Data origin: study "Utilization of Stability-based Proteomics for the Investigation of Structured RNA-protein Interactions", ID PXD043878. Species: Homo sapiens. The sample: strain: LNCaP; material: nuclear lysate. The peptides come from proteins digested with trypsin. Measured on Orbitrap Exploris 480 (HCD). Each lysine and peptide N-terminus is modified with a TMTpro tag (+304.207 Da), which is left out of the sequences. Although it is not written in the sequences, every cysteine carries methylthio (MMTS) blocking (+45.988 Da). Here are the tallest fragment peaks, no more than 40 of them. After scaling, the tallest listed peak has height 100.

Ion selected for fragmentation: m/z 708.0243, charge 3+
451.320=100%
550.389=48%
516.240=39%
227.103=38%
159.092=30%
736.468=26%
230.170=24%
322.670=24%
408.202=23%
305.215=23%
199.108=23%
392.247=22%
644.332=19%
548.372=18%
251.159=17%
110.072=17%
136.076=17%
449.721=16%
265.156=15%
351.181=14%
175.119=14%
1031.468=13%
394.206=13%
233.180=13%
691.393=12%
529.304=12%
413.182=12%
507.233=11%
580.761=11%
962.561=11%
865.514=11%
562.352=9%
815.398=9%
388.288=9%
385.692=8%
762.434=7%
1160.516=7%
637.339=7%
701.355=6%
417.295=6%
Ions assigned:
| m/z | ion |
|---|---|
| 451.320 | y1 +K |
| 550.389 | y2 +V |
| 736.468 | y3 +W |
| 865.514 | y4 +E |
| 962.561 | y5 +P |
| 392.247 | b1 +S |
| 529.304 | b2 +H |
| 265.156 | b2^2+ |
| 644.332 | b3 +D |
| 322.670 | b3^2+ |
| 701.355 | b4 +G |
| 351.181 | b4^2+ |
| 815.398 | b5 +N |
| 408.202 | b5^2+ |
| 1031.468 | b7 +TD |
| 516.240 | b7^2+ |
| 1160.516 | b8 +E |
| 580.761 | b8^2+ |
| 449.721 | b6-H2O^2+ |
| 507.233 | b7-H2O^2+ |
| 199.108 | int(EP-CO) |
| 227.103 | int(EP) |
| 413.182 | int(PEW) |
| 110.072 | imm(H) |
| 159.092 | imm(W) |
| 305.215 | cleaved tag |
Matches:
1. SHDGNTDEPEWVK | very strong
Elemental formula: C80[13C]14H142N20[15N]4O31
Calculated monoisotopic mass: 2121.0624 Da
Error: -5.3 ppm
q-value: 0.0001
Organism: Homo sapiens
Peptide ends: one end was not made by the enzyme